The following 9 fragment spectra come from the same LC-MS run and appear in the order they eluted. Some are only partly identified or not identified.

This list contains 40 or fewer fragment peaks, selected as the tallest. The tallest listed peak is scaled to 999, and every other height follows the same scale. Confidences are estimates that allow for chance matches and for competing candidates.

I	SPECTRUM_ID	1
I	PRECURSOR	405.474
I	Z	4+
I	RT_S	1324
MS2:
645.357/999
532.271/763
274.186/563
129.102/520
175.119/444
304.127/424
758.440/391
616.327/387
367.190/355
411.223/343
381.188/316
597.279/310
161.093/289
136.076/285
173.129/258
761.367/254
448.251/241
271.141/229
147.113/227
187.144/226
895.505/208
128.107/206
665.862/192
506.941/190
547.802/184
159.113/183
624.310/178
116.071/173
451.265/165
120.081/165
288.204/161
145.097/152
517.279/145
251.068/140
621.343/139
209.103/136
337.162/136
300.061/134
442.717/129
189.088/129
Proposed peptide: VTSVHAQHLIEEVR via the M+1 peak - high
Monoisotopic mass: 1616.8635 Da; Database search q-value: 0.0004
Ions assigned:
mz,ion
161.09,int(TS-CO)
173.13,a2+
175.12,y1+
189.09,int(TS)
209.10,int(HA)
274.19,y2+
337.16,int(HAQ)
411.22,y10+++
448.25,y7++
506.94,y13+++
532.27,y4+
547.80,y9++
616.33,y10++
645.36,y5+
665.86,y11++
758.44,y6+
895.51,y7+

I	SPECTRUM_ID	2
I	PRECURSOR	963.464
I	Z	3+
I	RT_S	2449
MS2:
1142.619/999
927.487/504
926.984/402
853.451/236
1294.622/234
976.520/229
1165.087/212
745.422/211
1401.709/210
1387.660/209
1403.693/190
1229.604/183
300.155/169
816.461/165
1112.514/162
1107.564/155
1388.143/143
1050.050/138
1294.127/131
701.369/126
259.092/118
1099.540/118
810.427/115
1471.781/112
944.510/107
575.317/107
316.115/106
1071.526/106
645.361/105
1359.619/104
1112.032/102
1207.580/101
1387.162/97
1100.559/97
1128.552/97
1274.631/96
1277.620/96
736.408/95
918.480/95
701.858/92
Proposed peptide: LGEEEDDFVFSFSNKPTQAGIELTGR via the M+2 peak - high
Monoisotopic mass: 2885.3719 Da; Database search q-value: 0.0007; Source protein: Vitellogenin domain-containing protein (pdam_00009293, A0A3M6TTU3)
Ions assigned:
mz,ion
259.09,int(EE)
300.16,b3+
316.12,int(GEE)
575.32,y5+
736.41,y14++
745.42,y7+
816.46,y8+
853.45,y16++
918.48,y17-NH3++
926.98,y17++
927.49,y9-NH3+
944.51,y9+
976.52,y18++
1050.05,y19++
1107.56,y20++
1142.62,y11+
1165.09,y21++
1229.60,y22++
1277.62,b23++
1294.13,y23++
1294.62,y23++ 13C
1387.16,y25++
1387.66,y25++ 13C
1471.78,y14+

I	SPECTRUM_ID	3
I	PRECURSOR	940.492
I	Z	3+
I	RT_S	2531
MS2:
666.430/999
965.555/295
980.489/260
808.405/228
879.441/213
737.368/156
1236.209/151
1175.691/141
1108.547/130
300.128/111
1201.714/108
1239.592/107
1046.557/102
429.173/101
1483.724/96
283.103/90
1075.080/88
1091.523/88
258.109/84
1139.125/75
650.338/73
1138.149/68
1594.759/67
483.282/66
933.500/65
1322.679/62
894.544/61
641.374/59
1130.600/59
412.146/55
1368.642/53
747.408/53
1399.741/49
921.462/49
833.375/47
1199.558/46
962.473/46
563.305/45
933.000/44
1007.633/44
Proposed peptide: NGQELQGNIDYTNAVGHILDPPIIAR via the M+1 peak - fairly high
Monoisotopic mass: 2817.4410 Da; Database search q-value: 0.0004
Ions assigned:
mz,ion
258.11,int(QE)
283.10,b3-NH3+
300.13,b3+
412.15,b4-NH3+
429.17,b4+
666.43,y6+
894.54,y8+
933.00,y17++
933.50,y17++ 13C
1007.63,y9+
1046.56,y19++
1075.08,y20++
1130.60,y21-NH3++
1139.13,y21++
1201.71,y11+
1322.68,b25++

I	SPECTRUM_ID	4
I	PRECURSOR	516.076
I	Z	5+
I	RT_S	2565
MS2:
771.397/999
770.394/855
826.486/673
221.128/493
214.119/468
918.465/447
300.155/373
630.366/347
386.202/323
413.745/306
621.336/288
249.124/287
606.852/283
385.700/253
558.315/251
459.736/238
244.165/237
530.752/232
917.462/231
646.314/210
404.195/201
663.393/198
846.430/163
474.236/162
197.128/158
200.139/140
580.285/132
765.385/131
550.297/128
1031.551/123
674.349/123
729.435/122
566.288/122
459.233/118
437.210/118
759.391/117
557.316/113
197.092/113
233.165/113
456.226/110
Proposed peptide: TFVGSVSDYVLHHAHVPVIIC[Carbamidomethyl]PK via the M+1 peak - fairly high
Monoisotopic mass: 2574.3417 Da; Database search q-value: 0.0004
Ions assigned:
mz,ion
221.13,a2+
244.17,y2+
249.12,b2+
404.20,y3+
413.75,y7++
474.24,b5-H2O+
630.37,y5+
729.44,y6+
826.49,y7+

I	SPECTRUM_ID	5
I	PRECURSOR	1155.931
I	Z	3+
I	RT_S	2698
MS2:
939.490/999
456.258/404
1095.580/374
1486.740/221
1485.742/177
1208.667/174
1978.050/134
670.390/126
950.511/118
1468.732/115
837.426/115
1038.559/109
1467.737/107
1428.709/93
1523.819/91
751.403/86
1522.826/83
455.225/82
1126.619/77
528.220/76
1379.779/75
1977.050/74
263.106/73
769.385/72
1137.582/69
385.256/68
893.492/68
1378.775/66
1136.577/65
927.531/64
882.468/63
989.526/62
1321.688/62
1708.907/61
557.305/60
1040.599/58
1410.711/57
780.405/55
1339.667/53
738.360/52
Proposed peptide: FAHDPLVLGETTFPPTGQGSGLLGVPGDFTPPSR via the M+1 peak - low
Ions assigned:
mz,ion
456.26,y4+
557.31,y5+
780.41,b7+
893.49,b8+
950.51,b9+
1410.71,b13-H2O+
1428.71,b13+

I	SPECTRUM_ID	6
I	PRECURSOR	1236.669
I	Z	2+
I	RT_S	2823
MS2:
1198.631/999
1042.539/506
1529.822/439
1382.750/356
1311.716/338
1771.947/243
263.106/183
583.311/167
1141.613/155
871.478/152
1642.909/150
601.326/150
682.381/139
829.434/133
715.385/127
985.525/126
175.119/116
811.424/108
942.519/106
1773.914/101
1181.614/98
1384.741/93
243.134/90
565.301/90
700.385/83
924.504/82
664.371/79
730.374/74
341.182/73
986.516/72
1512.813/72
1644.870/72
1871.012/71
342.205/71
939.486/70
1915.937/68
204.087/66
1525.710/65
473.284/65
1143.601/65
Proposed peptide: ELVTGTVEIFAIGVGNGVNQANLR via the M+1 peak - high
Monoisotopic mass: 2470.3180 Da; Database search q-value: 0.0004
Ions assigned:
mz,ion
175.12,y1+
243.13,b2+
342.21,b3+
473.28,y4+
583.31,b6-H2O+
601.33,b6+
682.38,b7-H2O+
700.39,b7+
715.39,y6+
811.42,b8-H2O+
829.43,b8+
871.48,y8+
924.50,b9-H2O+
942.52,b9+
985.53,y9+
1042.54,y10+
1141.61,y11+
1181.61,y12-NH3+
1198.63,y12+
1311.72,y13+
1382.75,y14+
1512.81,y15-NH3+
1529.82,y15+
1642.91,y16+
1771.95,y17+
1871.01,b19+

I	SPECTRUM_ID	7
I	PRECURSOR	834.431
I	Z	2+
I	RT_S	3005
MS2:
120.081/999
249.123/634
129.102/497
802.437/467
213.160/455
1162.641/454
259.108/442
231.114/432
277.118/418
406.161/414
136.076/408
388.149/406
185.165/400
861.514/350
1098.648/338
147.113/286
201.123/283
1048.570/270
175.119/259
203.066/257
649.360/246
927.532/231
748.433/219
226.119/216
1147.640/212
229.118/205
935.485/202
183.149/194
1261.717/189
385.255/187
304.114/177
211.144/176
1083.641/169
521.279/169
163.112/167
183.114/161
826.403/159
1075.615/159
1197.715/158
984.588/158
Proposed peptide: EFEVSDVLVM[Oxidation]LEIK via the M+1 peak - high
Monoisotopic mass: 1665.8535 Da; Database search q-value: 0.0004; Source protein: Uncharacterized protein (pdam_00015222, A0A3M6TAZ4)
Ions assigned:
mz,ion
120.08,Imm-F
129.10,y1-H2O+
147.11,y1+
185.17,int(VL-CO)
201.12,int(EV-CO)
203.07,int(SD)
213.16,int(VL)
229.12,int(EV)
249.12,a2+
259.11,b2-H2O+
277.12,b2+
388.15,b3-H2O+
406.16,b3+
649.36,y5+
748.43,y6+
861.51,y7+
1075.62,y9+
1098.65,y10-CH4SO+
1162.64,y10+
1197.72,y11-CH4SO+
1261.72,y11+

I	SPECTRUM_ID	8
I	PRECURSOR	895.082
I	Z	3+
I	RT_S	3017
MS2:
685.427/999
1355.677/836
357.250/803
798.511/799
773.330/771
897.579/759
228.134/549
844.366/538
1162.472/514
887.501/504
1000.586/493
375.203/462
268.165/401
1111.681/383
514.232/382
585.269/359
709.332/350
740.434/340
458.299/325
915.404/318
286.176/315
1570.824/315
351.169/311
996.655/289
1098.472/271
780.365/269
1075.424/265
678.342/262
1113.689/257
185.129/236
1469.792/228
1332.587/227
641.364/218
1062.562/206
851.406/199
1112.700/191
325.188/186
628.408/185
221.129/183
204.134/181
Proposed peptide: LNFVDFATGSLGQGLSC[Carbamidomethyl]AAGMAYM[Oxidation]GK via the M+1 peak - fairly high
Monoisotopic mass: 2681.2288 Da; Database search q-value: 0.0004
Ions assigned:
mz,ion
204.13,y2+
228.13,b2+
351.17,y3+
375.20,b3+
514.23,y4+
585.27,y5+
709.33,y7-CH4SO+
773.33,y7+
780.37,y8-CH4SO+
844.37,y8+
851.41,y9-CH4SO+
915.40,y9+
1098.47,y11-CH4SO+
1162.47,y11+

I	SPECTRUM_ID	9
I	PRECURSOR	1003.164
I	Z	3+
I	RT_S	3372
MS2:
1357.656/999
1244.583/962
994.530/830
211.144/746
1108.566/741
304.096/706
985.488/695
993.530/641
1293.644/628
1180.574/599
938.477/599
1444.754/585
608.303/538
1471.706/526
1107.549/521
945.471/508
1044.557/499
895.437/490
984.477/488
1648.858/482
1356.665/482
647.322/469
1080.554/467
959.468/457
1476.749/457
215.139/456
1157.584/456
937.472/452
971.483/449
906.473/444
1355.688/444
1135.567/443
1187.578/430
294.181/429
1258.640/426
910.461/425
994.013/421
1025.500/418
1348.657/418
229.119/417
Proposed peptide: DLQARPMELYMC[Carbamidomethyl]SVLKRQGYGEGFR via the M+3 peak - very low
Ions assigned:
mz,ion
229.12,b2+
895.44,b15-H2O++
959.47,b16-H2O++
1180.57,y10-NH3+
1293.64,y11-NH3+
1348.66,b11+

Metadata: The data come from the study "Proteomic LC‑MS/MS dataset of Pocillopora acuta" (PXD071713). Sample: Pocillopora acuta. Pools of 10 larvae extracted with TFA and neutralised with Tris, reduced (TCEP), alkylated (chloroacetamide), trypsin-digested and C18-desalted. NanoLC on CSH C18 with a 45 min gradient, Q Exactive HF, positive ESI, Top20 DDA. Conditions of this sample: material: whole larvae (pool of 10); time: stage 4 settler. Enzyme: trypsin. Instrument: Q Exactive HF, HCD.